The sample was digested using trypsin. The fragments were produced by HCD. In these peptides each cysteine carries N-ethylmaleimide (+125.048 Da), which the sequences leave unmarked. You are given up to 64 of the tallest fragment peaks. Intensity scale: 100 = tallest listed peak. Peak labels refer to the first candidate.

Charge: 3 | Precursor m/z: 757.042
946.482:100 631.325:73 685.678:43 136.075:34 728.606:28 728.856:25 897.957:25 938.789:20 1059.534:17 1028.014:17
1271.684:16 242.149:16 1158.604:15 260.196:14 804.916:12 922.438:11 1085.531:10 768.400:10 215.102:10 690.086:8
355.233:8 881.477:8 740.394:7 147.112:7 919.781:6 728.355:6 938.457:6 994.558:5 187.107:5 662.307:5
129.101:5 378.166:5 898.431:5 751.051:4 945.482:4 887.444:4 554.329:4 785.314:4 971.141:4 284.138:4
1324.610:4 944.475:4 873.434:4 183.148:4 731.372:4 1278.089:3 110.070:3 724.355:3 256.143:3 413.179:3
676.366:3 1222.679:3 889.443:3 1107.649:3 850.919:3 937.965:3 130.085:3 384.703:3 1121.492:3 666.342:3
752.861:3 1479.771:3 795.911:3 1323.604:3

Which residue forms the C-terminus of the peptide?
It is lysine (K).

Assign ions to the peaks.
147.112 is y_1 +K | 768.400 is y_7 | 384.703 is y_7++ | 881.477 is y_8 +L | 994.558 is y_9 +L | 1107.649 is y_10 +I | 554.329 is y_10++ | 1222.679 is y_11 +D | 676.366 is y_12++ +E | 1479.771 is y_13 +Q | 740.394 is y_13++ | 804.916 is y_14++ +E | 897.957 is y_15++ +W | 946.482 is y_16++ +P | 631.325 is y_16+++ | 1028.014 is y_17++ +Y | 685.678 is y_17+++ | 1085.531 is y_18++ +D | 215.102 is b_2 +VD | 378.166 is b_3 +Y | 129.101 is y_1-H2O | 130.085 is y_1-NH3 | 795.911 is y_14-H2O++ | 889.443 is y_15-NH3++ | 937.965 is y_16-NH3++ | 187.107 is a_2 | 242.149 is internal-VAA | 256.143 is internal-PW-CO | 284.138 is internal-PW | 413.179 is internal-PWE | 785.314 is internal-PWEQED | 110.070 is Imm-H | 136.075 is Imm-Y

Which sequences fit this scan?
VDYPWEQEDILLHNEVAAK
How sure: confident